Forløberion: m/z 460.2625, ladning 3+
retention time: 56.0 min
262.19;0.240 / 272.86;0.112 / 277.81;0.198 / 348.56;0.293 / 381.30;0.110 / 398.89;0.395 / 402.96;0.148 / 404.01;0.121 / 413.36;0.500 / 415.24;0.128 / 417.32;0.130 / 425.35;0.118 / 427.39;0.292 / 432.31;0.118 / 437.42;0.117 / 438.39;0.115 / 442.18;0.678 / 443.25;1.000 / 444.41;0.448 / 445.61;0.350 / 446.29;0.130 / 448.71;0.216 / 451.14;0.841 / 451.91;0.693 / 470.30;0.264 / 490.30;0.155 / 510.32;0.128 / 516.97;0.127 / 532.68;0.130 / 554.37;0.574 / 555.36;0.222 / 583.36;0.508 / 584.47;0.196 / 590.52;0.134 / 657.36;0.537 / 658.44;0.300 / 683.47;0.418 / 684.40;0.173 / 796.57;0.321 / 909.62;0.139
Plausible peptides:
1. KGNAVLLEPYFK | fairly confident
Mods: none
Share of listed intensity explained: 33%
Cleavages seen: 4 of 11
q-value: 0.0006
From protein: Elongation factor G (fusA, Q18CF4)
Protein positions: 593-604
Precursor neutral mass: 1377.766 Da
Ion assignments: 554.37 = y(4) | 583.36 = b(6) | 413.36 = b(8)++ | 683.47 = y(5) | 398.89 = y(6)++ | 796.57 = y(6) | 470.30 = b(5) | 555.36 = y(4) iso1 | 277.81 = y(4)++ | 584.47 = b(6) iso1 | 684.40 = y(5) iso1 | 909.62 = y(7)

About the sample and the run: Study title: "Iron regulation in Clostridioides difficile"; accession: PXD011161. Taxonomy: Clostridioides difficile 050-P50-2011. Sample conditions: material: cells (cytoplasmic proteome); genotype: wild type; treatment: low iron; dose: 0.2 µM iron; time: exponential growth phase; medium: Clostridium difficile minimal medium (CDMM). The enzyme used for digestion was trypsin. Peptides were fragmented with CID and the spectra were recorded on LTQ Orbitrap Elite. MS2 resolution: low (0.5 m/z tolerance).